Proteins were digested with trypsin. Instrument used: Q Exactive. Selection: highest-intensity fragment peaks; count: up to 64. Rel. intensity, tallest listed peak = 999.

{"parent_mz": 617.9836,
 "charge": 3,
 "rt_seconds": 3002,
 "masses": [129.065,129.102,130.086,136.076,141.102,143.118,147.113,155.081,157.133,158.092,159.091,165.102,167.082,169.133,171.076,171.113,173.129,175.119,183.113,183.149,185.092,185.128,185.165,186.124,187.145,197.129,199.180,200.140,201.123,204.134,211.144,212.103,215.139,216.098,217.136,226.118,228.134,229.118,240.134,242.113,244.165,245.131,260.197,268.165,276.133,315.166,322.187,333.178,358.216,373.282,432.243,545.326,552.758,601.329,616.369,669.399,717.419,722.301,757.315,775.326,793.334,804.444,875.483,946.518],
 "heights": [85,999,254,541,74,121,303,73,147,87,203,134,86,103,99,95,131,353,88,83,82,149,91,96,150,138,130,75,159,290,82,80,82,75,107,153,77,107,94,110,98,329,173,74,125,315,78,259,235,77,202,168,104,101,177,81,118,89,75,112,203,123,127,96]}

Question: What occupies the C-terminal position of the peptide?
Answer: Lysine (K)

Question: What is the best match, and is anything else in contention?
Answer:
  FQDTTEALAASTALVEGK (confidence 0.99)

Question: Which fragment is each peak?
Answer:
147.113: y1+ +K
204.134: y2+ +G
333.178: y3+ +E
432.243: y4+ +V
545.326: y5+ +L
616.369: y6+ +A
717.419: y7+ +T
804.444: y8+ +S
875.483: y9+ +A
946.518: y10+ +A
276.133: b2+ +FQ
722.301: b6+
793.334: b7+ +A
129.102: y1-H2O+
130.086: y1-NH3+
186.124: y2-H2O+
315.166: y3-H2O+
775.326: b7-H2O+

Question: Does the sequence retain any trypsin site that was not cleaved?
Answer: Zero missed sites.